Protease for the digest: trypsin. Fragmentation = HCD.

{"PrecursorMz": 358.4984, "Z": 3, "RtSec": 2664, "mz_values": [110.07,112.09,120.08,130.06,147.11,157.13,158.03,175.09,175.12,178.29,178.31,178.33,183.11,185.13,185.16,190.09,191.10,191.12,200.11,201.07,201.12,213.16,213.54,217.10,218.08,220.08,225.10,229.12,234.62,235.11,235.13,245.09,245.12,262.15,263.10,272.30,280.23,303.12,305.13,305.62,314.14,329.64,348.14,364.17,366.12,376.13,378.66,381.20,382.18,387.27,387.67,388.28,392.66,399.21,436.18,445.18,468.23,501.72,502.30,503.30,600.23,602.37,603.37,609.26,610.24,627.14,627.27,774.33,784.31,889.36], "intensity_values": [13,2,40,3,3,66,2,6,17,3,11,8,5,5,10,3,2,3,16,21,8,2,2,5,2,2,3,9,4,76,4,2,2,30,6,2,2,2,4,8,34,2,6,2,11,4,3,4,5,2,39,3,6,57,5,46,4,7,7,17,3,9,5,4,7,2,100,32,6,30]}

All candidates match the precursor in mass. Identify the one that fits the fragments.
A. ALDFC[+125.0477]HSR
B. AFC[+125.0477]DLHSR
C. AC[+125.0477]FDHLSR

Option A.

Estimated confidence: 0.99
Peak assignments:
y4 627.27
internal-DF-CO 235.11
a2 157.13
y3 399.21
y6++ 445.18
imm F 120.08
y5++ 387.67
y4++ 314.14
y5 774.33
y2 262.15
y6 889.36
y1 175.12
y3++ 200.11
imm H 110.07
internal-C[+125.0477]H 366.12
internal-LD 229.12
internal-LD-CO 201.12
y4-NH3++ 305.62
y7++ 501.72
y4-NH3 610.24
internal-FC[+125.0477]-CO 348.14
internal-DF 263.10
y3-NH3 382.18
y6-H2O++ 436.18
b2 185.13
internal-FC[+125.0477] 376.13
y4-H2O 609.26
y4-H2O++ 305.13
y3-H2O 381.20
internal-HS 225.10
internal-FC[+125.0477]HS 600.23
y5-H2O++ 378.66
y2-NH3 245.12
imm R-NH3 112.09